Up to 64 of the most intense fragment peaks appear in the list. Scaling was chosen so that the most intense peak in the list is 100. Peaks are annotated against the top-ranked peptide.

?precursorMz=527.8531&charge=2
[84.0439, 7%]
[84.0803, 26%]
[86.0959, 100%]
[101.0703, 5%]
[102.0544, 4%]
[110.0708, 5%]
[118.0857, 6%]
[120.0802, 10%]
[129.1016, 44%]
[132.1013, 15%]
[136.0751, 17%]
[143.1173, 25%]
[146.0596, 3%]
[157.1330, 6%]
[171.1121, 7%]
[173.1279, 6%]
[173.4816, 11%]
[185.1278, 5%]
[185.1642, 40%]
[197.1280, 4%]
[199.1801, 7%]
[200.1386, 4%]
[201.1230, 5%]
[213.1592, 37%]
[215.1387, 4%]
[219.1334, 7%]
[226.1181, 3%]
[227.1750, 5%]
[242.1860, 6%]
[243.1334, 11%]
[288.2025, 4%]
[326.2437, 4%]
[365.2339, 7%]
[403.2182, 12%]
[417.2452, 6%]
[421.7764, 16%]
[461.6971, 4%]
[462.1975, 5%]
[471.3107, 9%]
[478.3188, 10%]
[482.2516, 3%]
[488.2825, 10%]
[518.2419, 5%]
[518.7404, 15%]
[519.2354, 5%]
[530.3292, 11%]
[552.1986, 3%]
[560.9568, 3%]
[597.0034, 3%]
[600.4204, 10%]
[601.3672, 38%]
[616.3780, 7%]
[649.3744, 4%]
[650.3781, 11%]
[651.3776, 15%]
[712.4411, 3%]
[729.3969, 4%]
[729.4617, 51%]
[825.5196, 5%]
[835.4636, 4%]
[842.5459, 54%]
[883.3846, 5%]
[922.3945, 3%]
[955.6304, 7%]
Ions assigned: y1 +L at 132.10, y2 +R at 288.20, y3 +E at 417.25, y4 +L at 530.33, y5 +A at 601.37, y6 +K at 729.46, y6^2+ at 365.23, y7 +L at 842.55, y7^2+ at 421.78, y8 +L at 955.63, y8^2+ at 478.32, b2 +VL at 213.16, b3 +L at 326.24, y6-NH3 at 712.44, y7-NH3 at 825.52, a2 at 185.16, internal-AL-CO at 157.13, internal-AL at 185.13, internal-LL-CO at 199.18, internal-KA at 200.14, internal-LE-CO at 215.14, internal-LL at 227.18, internal-LK at 242.19, internal-LE at 243.13, immonium E-H2O at 84.04, immonium K-NH3 at 84.08, immonium L/I at 86.10, immonium E at 102.05
Sequence: VLLKALERL [0.99]
PTMs: none; Chemical formula: C49H91N13O12; Precursor mass error: +0.6 ppm; Explained intensity: 62%; Cleavages seen: 8 of 8; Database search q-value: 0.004; Source protein: Cytoplasmic dynein 1 heavy chain 1 (DYNC1H1, Q14204); Residues: 2236-2244; Observed mass: 1053.692 Da; Order not shown by the fragments: none

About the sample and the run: The origin of the sample is Homo sapiens. Sample details: run type: fraction series; strain: SK-N-MC expressing HLA-A*02:01; material: cells; health: Ewing sarcoma; treatment: interferon gamma; dose: 100 IU/mL; time: 24 h; extract: HLA class I peptides (bb7.2 immunoprecipitation); fraction: 8. Protease treatment was omitted before the peptides were measured. The instrument was Orbitrap Fusion, and the fragmentation method was HCD.